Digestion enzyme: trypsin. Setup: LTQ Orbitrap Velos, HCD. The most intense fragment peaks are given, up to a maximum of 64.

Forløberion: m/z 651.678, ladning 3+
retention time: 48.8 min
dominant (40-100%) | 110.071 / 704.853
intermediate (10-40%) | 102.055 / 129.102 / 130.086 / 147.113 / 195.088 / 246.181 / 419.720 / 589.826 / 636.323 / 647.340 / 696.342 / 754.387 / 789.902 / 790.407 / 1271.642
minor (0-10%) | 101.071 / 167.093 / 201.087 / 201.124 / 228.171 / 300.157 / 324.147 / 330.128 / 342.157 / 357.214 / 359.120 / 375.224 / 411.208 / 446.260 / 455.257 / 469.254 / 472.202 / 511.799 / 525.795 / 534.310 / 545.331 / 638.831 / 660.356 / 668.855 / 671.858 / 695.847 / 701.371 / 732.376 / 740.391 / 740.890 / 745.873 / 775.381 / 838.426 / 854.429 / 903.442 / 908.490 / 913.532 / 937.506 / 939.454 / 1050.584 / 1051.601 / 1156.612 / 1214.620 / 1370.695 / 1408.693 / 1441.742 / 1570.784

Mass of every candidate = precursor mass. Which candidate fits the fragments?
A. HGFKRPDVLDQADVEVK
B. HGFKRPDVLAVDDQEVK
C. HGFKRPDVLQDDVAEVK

C
How many b and y ions does each candidate match? 17 for A, 15 for B and 24 for C.

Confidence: firm
Fragment assignments: 147.113 (y1), 246.181 (y2), 375.224 (y3), 446.260 (y4), 545.331 (y5), 660.356 (y6), 775.381 (y7), 903.442 (y8), 908.490 (y16^2), 195.088 (b2), 342.157 (b3), 838.426 (b7), 419.720 (b7^2), 937.506 (b8), 469.254 (b8^2), 1050.584 (b9), 525.795 (b9^2), 589.826 (b10^2), 647.340 (b11^2), 1408.693 (b12), 704.853 (b12^2), 754.387 (b13^2), 789.902 (b14^2), 854.429 (b15^2), 129.102 (y1-H2O), 130.086 (y1-NH3), 228.171 (y2-H2O), 357.214 (y3-H2O), 324.147 (b3-H2O), 411.208 (b7-NH3^2), 638.831 (b11-NH3^2), 695.847 (b12-H2O^2), 696.342 (b12-NH3^2), 745.873 (b13-NH3^2), 167.093 (a2), 201.087 (AE internal), 300.157 (VAE internal), 330.128 (DDV internal), 359.120 (QDD internal), 472.202 (LQDD internal), 101.071 (immonium Q), 102.055 (immonium E), 110.071 (immonium H), 790.407 (b14^2 13C)